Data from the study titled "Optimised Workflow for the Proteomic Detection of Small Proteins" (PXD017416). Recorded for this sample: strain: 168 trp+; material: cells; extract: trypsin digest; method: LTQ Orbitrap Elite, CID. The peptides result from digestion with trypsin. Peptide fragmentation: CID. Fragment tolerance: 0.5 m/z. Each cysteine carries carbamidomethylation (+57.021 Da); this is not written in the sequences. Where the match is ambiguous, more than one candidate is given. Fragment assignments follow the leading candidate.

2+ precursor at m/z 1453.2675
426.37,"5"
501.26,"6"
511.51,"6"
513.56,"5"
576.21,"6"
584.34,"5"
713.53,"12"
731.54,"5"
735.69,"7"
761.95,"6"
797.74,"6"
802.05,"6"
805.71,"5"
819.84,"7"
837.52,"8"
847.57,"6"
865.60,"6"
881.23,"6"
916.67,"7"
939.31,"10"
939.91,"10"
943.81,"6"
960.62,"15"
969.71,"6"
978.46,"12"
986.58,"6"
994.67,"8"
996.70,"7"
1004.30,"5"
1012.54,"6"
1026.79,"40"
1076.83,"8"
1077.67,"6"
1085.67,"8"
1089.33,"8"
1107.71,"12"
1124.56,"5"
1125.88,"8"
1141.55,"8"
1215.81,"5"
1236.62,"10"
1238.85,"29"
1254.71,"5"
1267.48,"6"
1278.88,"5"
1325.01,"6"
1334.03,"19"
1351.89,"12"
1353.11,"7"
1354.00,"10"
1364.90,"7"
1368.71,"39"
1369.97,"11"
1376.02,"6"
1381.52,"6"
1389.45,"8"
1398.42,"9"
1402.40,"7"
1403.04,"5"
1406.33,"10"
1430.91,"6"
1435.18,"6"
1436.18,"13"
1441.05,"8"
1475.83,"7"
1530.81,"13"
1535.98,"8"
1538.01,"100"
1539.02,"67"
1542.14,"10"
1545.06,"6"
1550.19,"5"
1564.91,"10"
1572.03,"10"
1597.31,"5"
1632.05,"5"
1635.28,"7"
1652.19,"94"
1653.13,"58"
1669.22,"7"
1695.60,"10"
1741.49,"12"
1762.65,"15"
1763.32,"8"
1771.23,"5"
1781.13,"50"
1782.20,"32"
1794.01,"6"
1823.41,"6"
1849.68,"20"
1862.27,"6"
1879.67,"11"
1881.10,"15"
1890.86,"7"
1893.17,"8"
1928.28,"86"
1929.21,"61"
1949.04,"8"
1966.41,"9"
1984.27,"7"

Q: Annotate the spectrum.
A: 513.56 -> y5 | 584.34 -> y6 | 713.53 -> y7 | 837.52 -> a8 | 847.57 -> b8-H2O | 865.60 -> b8 | 939.91 -> y9 | 960.62 -> b9-H2O | 978.46 -> b9 | 1026.79 -> y10 | 1107.71 -> b10-H2O | 1236.62 -> b11-H2O | 1238.85 -> y12 | 1254.71 -> b11 | 1278.88 -> y24++ | 1351.89 -> b12-NH3 | 1354.00 -> y13 | 1368.71 -> b12 | 1441.05 -> y14 | 1535.98 -> b14-NH3 | 1538.01 -> y15 | 1539.02 -> y15 isotope | 1652.19 -> y16 | 1653.13 -> y16 isotope | 1781.13 -> y17 | 1782.20 -> y17 isotope | 1928.28 -> y18 | 1929.21 -> y18 isotope | 1949.04 -> b18-H2O

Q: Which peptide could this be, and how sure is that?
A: YEGVTAMLLFENPSDIVSLIEAGVPIK (secure, 99%)

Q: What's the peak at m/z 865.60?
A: Peak at m/z 865.60, assigned b8: the first 8 residues (YEGVTAML), charge 1+.

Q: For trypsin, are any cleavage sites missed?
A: No, none.

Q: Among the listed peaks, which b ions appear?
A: b8, b9, b11 and b12.

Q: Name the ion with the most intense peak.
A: Peak at m/z 1538.01, assigned y15: the last 15 residues (PSDIVSLIEAGVPIK), charge 1+.